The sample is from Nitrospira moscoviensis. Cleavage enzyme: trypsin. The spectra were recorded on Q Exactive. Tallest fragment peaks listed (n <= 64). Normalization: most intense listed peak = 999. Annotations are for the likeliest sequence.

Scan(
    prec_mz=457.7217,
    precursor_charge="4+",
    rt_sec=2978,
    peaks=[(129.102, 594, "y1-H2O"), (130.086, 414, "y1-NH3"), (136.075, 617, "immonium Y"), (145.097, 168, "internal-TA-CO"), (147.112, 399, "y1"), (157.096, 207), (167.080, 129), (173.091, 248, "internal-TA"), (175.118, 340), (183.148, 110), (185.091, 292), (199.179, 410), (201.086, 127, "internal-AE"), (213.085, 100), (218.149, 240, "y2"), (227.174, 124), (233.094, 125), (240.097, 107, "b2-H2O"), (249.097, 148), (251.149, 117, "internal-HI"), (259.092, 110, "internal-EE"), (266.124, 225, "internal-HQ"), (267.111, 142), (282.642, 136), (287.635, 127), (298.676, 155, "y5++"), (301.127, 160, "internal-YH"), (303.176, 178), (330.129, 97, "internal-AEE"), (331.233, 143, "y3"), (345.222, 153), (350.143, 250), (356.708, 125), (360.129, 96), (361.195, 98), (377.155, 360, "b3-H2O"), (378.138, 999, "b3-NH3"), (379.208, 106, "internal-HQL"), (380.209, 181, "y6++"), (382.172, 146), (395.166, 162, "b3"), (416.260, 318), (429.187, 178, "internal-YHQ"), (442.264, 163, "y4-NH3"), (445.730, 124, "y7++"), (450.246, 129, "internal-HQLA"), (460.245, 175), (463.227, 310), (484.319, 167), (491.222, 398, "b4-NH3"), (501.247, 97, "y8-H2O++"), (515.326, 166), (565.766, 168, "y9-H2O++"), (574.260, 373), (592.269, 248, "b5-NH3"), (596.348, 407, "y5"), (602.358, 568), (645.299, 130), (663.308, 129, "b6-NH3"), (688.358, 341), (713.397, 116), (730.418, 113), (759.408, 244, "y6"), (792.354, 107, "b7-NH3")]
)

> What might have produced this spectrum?
* QEHITAEEMYHQLAK, probability 99%

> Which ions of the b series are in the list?
b3.

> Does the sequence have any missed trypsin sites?
It has none.